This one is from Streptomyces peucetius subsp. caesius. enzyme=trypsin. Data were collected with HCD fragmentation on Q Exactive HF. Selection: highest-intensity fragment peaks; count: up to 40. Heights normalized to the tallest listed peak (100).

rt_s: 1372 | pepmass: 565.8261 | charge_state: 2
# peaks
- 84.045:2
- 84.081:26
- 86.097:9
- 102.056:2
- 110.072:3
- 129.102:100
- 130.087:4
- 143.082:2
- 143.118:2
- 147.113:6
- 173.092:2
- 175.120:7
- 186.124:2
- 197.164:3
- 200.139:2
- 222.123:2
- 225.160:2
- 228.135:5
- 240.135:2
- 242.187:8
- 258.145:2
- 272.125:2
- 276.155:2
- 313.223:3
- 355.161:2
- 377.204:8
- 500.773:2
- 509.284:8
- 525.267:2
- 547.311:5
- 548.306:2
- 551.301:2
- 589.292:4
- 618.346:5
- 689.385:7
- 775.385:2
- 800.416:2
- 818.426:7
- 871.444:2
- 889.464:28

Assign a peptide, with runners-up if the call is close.
LKAEAAGLTEK
Chance of being right: 99%

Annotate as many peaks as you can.
y1 = 147.11 | y2 = 276.16 | y3 = 377.20 | y5 = 547.31 | y6 = 618.35 | y7 = 689.39 | y8 = 818.43 | y9 = 889.46 | y10^2 = 509.28 | b2 = 242.19 | b3 = 313.22 | y1-18 = 129.10 | y1-17 = 130.09 | y2-18 = 258.15 | y8-18 = 800.42 | y10-17^2 = 500.77 | b2-17 = 225.16 | int. AEA = 272.13 | Imm-E-18 = 84.05 | Imm-K-17 = 84.08 | Imm-L/I = 86.10 | Imm-E = 102.06

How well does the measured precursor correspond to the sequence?
The expected m/z is 565.8244, making the error +3.0 ppm.

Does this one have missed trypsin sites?
1 left uncut: after K2.

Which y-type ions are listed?
y1, y2, y3, y5, y6, y7, y8, y9 and y10.